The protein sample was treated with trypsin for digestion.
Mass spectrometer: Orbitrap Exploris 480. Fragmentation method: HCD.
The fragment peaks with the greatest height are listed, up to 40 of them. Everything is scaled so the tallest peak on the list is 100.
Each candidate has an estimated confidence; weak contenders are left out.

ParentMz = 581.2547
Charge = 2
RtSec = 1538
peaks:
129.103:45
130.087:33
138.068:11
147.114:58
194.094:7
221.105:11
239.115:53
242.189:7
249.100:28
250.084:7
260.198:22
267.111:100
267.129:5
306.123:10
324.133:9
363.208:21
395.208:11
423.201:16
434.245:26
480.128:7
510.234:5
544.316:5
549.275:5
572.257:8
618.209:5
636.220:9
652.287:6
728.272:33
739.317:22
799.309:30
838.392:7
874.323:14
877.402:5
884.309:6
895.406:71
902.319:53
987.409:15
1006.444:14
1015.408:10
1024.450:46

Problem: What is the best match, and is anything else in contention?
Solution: HEGVSCDACLK, 0.99

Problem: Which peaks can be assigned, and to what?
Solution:
y1-H2O 129.103
y1-NH3 130.087
y1 147.114
a2 239.115
y2-H2O 242.189
b2-H2O 249.100
y2 260.198
b2 267.111
b3-H2O 306.123
b3 324.133
y3 363.208
a4 395.208
b4 423.201
y4 434.245
b5 510.234
y5 549.275
precursor-H2O++ 572.257
y6 652.287
b7 728.272
y7 739.317
b8 799.309
y8 838.392
a9 874.323
y9-H2O 877.402
b9-H2O 884.309
y9 895.406
b9 902.319
a10 987.409
y10-H2O 1006.444
b10 1015.408
y10 1024.450

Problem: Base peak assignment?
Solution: The annotation at m/z 267.111 is b2, which stands for the first 2 residues (HE), charge 1+.